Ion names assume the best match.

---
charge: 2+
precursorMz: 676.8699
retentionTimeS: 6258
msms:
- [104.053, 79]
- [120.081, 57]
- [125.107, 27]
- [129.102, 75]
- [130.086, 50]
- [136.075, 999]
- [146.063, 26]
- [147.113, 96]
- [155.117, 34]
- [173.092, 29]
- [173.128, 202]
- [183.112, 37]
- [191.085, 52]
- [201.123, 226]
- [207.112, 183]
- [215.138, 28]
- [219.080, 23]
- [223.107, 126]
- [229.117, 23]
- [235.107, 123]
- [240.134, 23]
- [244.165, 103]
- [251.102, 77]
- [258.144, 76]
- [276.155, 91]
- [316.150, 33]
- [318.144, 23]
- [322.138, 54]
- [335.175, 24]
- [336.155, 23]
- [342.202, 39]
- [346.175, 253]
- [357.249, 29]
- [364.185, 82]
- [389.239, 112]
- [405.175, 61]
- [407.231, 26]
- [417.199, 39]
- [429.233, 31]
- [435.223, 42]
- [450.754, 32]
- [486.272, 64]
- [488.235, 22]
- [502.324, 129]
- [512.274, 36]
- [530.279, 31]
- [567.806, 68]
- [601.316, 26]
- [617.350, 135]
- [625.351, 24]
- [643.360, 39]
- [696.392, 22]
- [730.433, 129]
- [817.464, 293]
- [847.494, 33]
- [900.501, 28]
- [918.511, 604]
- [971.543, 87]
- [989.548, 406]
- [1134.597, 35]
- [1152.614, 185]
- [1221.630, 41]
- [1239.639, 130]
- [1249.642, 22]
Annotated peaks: 147.113 (y1 +K), 276.155 (y2 +E), 389.239 (y3 +L), 502.324 (y4 +L), 617.350 (y5 +D), 730.433 (y6 +L), 817.464 (y7 +S), 918.511 (y8 +T), 989.548 (y9 +A), 1152.614 (y10 +Y), 1239.639 (y11 +S), 201.123 (b2 +LS), 364.185 (b3 +Y), 435.223 (b4 +A), 129.102 (y1-H2O), 130.086 (y1-NH3), 258.144 (y2-H2O), 900.501 (y8-H2O), 450.754 (y8-H2O++), 971.543 (y9-H2O), 486.272 (y9-H2O++), 1134.597 (y10-H2O), 567.806 (y10-H2O++), 1221.630 (y11-H2O), 183.112 (b2-H2O), 346.175 (b3-H2O), 173.128 (a2), 407.231 (a4), 173.092 (int. AT), 207.112 (int. YA-CO), 223.107 (int. SY-CO), 229.117 (int. LD), 235.107 (int. YA), 251.102 (int. SY), 316.150 (int. SLD), 318.144 (int. YAT-H2O), 322.138 (int. SYA), 336.155 (int. YAT), 342.202 (int. LDL), 417.199 (int. TSLD), 429.233 (int. SLDL), 136.075 (imm(Y))
Shortlist:
- LSYATSLDLLEK (confident)
Molecular formula: C61H101N13O21; Theoretical neutral mass: 1351.7235 Da; Precursor error: +1.3 ppm; Matched intensity: 87%; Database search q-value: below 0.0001; Taxon: Bacillus atrophaeus; Precursor neutral mass: 1351.725 Da; Order not fixed by the main ion series: none

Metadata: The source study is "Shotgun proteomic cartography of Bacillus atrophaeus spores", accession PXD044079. Taxonomy: Bacillus atrophaeus ATCC 9372. Conditions of this sample: strain: ATCC 9372; material: spores; extract: SDS-PAGE single band, trypsin digest. Protein cleavage by trypsin. Data acquired on Q Exactive HF.